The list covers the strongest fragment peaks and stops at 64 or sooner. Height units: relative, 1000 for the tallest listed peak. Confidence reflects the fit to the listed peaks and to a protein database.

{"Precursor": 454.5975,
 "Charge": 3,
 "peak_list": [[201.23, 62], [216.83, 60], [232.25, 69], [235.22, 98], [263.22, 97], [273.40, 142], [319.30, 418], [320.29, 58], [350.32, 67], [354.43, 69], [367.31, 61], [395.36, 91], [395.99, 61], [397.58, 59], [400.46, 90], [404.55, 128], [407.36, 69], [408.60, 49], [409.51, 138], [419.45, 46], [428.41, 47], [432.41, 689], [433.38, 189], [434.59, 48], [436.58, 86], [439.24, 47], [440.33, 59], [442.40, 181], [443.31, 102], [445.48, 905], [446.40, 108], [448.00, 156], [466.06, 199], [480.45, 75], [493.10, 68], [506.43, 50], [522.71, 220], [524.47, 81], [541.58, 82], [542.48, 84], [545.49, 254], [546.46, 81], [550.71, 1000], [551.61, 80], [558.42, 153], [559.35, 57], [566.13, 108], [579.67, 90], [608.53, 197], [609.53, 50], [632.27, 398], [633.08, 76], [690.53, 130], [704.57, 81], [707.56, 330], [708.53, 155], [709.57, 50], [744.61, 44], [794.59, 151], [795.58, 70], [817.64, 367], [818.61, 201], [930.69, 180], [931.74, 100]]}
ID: VYDKPTILISGR (99%)
Error: -0.6 ppm | Matched intensity: 56% | Bonds covered: 9 of 11 | Precursor neutral mass: 1360.771 Da | Stretches of unproven order: P5-T6, G11-R12
Ion assignments: [(232.25, "y(2)"), (319.30, "y(3)"), (432.41, "y(4)"), (216.83, "y(4)^2"), (545.49, "y(5)"), (273.40, "y(5)^2"), (493.10, "y(9)^2"), (550.71, "y(10)^2"), (632.27, "y(11)^2"), (263.22, "b(2)"), (506.43, "b(4)"), (704.57, "b(6)"), (817.64, "b(7)"), (409.51, "b(7)^2"), (930.69, "b(8)"), (466.06, "b(8)^2"), (522.71, "b(9)^2"), (566.13, "b(10)^2"), (541.58, "y(10)-H2O^2"), (400.46, "b(7)-H2O^2"), (235.22, "a(2)"), (350.32, "a(3)"), (433.38, "y(4) isotope"), (546.46, "y(5) isotope"), (818.61, "b(7) isotope"), (931.74, "b(8) isotope")]

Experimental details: The sample comes from Selaginella moellendorffii. Co-fractionation mass spectrometry of a native protein extract from the spike moss Selaginella moellendorffii to discover conserved protein complexes. One extract from green tissue was separated by size exclusion chromatography and by a triple-column ion exchange series, and each fraction was analysed by LC-MS/MS. Experimental condition: run type: fraction series; material: green tissue; extract: native protein extract, size exclusion chromatography; fraction: SEC fraction 20. Digestion protease: trypsin. The peptides were measured on Orbitrap Fusion Lumos. Low-resolution MS/MS; allow 0.5 m/z on fragment masses.